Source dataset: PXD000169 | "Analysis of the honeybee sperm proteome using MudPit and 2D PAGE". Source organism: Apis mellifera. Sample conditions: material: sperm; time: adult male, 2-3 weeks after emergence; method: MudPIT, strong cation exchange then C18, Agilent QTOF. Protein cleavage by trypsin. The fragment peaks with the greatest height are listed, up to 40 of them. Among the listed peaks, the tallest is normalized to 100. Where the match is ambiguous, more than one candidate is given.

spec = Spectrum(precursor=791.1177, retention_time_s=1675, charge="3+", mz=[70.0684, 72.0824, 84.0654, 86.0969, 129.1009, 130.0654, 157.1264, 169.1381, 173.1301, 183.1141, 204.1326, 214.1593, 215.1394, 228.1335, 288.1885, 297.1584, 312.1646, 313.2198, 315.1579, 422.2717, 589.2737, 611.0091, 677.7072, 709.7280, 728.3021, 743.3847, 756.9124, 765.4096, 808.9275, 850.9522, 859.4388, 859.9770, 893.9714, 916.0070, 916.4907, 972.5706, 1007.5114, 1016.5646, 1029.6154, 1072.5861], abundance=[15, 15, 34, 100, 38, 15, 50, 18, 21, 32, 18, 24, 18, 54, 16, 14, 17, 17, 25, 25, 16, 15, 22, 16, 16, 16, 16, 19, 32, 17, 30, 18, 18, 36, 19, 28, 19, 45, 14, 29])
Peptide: VGALSIITSNKEEADRVLSQLK (probable, 90%)
PTMs: none | Theoretical neutral mass: 2370.3118 Da | Mass error: +8.2 ppm | Backbone bonds with an ion: 8 of 21 | Source protein: Aspartate aminotransferase (412675, A0A7M7R6C8) | Residues: 287-308 | Species: Apis mellifera | Precursor neutral mass: 2370.331 Da
Fragment assignments: 72.08 = imm(V), 86.10 = imm(L/I), 129.10 = a(2), 215.14 = IT internal, 228.13 = b(3), 422.27 = y(7)(2+), 756.91 = y(13)-NH3(2+), 765.41 = y(13)(2+), 808.93 = y(14)(2+), 850.95 = y(15)-NH3(2+), 859.44 = y(15)(2+), 916.01 = y(16)(2+), 972.57 = y(17)(2+), 1007.51 = y(18)-NH3(2+), 1029.62 = y(9), 1072.59 = y(19)(2+)